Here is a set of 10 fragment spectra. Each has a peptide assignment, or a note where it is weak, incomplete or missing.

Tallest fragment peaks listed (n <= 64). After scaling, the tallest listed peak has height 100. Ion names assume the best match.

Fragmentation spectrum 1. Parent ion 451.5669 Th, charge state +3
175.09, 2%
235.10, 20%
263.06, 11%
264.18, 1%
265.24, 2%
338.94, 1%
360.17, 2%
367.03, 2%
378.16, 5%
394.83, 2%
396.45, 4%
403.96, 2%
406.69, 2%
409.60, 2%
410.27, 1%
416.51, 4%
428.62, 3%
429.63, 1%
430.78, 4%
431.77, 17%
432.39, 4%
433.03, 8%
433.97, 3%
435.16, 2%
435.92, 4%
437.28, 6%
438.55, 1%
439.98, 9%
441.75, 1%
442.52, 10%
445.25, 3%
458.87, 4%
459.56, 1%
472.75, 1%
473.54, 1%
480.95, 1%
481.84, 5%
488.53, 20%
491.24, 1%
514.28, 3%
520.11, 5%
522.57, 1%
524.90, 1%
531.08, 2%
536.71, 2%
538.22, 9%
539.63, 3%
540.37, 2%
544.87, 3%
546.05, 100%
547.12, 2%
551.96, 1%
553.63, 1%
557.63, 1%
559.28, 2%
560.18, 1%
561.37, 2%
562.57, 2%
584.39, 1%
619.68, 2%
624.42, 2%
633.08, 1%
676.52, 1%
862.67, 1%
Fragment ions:
y6++ 396.45
y7++ +A 431.77
y8++ +I 488.53
y9++ +D 546.05
b2 +DF 263.06
b3 +D 378.16
b3-H2O 360.17
a2 235.10
Match: DFDIADYLRPK 90%
Formula: C62H93N15O19
Residues whose order the peaks leave open: D1-F2, D6-K11

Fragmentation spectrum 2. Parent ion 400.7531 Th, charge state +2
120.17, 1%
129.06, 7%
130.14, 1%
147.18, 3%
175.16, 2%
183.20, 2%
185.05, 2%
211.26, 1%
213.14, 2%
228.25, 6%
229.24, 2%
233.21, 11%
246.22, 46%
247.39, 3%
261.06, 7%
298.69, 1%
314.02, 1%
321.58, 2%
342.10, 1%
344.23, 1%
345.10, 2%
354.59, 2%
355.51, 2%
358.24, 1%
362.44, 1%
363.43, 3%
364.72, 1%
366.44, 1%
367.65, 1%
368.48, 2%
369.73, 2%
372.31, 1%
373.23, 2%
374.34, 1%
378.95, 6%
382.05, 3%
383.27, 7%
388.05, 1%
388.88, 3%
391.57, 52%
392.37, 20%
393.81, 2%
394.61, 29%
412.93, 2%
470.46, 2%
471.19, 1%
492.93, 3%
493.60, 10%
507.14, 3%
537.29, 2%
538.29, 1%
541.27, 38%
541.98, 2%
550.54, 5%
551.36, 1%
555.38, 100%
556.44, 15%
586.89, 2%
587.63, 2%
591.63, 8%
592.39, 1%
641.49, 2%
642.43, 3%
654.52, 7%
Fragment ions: none made
Match: not identified

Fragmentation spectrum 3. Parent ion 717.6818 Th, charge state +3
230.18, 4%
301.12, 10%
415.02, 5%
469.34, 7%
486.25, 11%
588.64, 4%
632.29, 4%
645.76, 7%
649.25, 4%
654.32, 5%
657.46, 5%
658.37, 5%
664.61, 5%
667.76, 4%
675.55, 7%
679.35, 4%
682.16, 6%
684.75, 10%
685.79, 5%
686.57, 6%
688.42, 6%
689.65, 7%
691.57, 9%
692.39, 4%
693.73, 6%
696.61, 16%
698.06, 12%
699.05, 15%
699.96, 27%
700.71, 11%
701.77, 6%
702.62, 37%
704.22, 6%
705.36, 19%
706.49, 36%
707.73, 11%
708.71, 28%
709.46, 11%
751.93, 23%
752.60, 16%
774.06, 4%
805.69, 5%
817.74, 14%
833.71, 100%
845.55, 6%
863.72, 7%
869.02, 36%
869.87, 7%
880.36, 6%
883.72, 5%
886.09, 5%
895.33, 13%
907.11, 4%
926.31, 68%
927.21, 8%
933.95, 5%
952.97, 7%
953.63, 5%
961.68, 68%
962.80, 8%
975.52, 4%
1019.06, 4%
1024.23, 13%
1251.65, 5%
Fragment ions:
y12++ 645.76
y13++ +I 702.62
y14++ +V 751.93
y15++ +Y 833.71
y16++ +A 869.02
y17++ +N 926.31
y18++ +A 961.68
y19++ +D 1019.06
b2 +ND 230.18
b3 +A 301.12
b4 +N 415.02
b5 +A 486.25
b6 +Y 649.25
b9 +VIN 975.52
b6-NH3 632.29
Match: NDANAYVINAYTSAAHAWAK 90%
Formula: C96H139N27O30
Residues whose order the peaks leave open: A10-K20

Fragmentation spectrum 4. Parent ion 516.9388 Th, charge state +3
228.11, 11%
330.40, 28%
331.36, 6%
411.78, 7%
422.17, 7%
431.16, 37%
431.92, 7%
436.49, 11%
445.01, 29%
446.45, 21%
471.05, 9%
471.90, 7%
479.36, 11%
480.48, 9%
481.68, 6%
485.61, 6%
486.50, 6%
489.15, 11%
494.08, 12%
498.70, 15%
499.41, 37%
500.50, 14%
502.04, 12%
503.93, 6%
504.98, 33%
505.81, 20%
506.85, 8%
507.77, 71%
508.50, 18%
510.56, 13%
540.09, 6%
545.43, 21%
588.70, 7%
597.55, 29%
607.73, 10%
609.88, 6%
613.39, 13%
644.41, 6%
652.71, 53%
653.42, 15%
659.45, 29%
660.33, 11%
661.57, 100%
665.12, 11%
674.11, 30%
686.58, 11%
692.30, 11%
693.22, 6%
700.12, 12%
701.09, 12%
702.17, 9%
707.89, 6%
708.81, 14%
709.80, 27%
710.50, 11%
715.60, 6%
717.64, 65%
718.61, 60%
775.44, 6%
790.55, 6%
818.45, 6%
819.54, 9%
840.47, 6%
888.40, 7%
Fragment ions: none made
Match: unidentified

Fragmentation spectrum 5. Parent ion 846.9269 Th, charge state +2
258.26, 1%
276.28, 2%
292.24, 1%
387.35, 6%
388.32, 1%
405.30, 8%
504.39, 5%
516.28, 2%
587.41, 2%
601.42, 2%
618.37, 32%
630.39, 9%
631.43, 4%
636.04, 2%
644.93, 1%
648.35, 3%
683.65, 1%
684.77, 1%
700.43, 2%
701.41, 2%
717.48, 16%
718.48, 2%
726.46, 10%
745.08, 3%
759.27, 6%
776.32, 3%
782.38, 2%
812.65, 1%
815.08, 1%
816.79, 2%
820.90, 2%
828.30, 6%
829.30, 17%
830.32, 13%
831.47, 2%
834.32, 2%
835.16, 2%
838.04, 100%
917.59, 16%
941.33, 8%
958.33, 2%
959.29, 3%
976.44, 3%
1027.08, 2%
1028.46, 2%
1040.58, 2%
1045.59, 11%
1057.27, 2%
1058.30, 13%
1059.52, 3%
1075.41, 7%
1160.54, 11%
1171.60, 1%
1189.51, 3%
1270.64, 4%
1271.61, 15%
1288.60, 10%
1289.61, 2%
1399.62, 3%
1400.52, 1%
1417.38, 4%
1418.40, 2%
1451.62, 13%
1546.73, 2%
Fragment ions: none made
Match: no reliable match

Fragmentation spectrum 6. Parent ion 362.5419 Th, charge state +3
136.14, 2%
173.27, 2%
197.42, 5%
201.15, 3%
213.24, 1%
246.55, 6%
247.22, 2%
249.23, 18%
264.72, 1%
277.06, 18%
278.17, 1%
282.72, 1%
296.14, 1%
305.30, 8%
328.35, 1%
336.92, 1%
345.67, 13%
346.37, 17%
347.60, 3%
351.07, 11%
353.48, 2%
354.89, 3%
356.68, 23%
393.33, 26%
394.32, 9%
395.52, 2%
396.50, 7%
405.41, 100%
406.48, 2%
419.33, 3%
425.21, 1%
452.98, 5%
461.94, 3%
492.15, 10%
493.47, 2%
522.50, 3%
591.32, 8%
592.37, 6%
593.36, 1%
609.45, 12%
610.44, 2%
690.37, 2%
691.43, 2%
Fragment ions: none made
Match: no confident match

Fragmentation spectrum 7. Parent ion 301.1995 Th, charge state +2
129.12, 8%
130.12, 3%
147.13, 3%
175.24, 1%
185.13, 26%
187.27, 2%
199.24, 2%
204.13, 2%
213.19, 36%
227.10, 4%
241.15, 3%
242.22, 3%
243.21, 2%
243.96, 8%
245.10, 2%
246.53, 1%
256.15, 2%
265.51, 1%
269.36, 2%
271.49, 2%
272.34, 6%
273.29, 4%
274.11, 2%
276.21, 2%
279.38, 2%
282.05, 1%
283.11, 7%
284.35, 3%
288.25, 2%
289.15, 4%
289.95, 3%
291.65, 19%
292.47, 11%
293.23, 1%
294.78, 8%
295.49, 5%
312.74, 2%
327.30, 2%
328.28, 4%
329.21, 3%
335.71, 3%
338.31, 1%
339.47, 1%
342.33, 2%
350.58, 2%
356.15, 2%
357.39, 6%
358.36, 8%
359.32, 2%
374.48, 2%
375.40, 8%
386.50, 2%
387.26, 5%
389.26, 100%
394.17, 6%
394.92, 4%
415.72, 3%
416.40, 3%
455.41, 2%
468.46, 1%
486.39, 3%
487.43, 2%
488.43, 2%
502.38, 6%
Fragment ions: none made
Match: unidentified

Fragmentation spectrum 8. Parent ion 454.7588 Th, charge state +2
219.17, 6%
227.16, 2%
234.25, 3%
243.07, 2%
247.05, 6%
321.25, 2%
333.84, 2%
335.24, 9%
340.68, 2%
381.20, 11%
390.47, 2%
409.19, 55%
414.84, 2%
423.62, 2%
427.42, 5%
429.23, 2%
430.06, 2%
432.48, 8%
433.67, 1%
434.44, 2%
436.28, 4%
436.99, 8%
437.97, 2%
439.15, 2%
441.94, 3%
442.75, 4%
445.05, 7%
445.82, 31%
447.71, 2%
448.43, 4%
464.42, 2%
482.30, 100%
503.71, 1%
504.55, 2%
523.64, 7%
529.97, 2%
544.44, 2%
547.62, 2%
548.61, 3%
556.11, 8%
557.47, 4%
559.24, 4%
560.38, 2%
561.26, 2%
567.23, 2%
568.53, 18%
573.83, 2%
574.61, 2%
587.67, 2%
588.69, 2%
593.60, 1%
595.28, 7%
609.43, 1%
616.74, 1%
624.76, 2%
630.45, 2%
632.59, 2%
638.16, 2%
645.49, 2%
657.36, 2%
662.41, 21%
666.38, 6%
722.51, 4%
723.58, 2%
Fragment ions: none made
Match: no confident match

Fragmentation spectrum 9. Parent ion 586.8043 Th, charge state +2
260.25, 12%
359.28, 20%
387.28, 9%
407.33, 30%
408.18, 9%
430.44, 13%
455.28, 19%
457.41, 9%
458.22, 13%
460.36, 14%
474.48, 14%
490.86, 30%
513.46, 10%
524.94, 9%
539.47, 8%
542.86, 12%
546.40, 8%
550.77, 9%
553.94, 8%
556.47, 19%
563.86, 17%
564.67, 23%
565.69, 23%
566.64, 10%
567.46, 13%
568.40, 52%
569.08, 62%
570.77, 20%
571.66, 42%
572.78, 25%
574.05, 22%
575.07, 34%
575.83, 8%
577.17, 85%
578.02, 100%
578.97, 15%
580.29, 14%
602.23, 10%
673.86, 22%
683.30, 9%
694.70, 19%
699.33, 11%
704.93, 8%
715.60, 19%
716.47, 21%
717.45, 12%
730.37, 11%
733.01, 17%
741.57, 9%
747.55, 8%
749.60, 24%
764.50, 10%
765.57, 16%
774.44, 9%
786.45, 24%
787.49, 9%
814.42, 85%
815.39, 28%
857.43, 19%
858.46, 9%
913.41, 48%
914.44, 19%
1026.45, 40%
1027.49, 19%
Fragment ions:
y3 +VLK 359.28
y4 +D 474.48
b3 +KMF 407.33
b5 +YE 699.33
b6 +D 814.42
b8 +VL 1026.45
y2 or b2 260.25
y7 or b7 913.41
precursor-H2O++ 578.02
b3 iso1 408.18
b6 iso1 815.39
b8 iso1 1027.49
Match: KMFYEDVLK 70%; alternatively something else 30%

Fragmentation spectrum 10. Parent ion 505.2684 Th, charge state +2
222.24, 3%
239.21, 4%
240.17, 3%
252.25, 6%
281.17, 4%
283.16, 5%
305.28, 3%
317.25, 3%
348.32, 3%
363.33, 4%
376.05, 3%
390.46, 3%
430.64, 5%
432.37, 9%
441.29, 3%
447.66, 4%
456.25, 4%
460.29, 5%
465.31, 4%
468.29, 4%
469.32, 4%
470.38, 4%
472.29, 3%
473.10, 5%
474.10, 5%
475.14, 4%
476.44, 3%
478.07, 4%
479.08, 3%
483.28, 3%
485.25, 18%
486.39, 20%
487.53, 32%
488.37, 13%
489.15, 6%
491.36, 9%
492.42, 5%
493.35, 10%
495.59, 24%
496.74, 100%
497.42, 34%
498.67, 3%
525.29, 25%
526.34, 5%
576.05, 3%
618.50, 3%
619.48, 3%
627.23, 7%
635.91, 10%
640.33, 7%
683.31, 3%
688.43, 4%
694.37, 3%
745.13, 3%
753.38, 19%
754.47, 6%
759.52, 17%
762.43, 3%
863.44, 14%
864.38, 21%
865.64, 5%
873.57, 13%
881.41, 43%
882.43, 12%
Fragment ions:
y4 525.29
y5 +D 640.33
y6 +I 753.38
y7 +Q 881.41
b4 485.25
b6 +NY 762.43
b7 +T 863.44
y7-NH3 864.38
b2-H2O 239.21
b4-NH3 468.29
b7++ or y7-H2O++ 432.37
precursor-H2O++ 496.74
y4 iso1 526.34
y6 iso1 754.47
y7 iso1 882.43
Match: KQIDNYTK 95%
Formula: C44H72N12O15
Residues whose order the peaks leave open: N5-Y6

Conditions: The study's record names Bathymodiolus thermophilus and Bathymodiolus azoricus. Protease: trypsin. The fragment scans are low resolution (about ±0.5 m/z).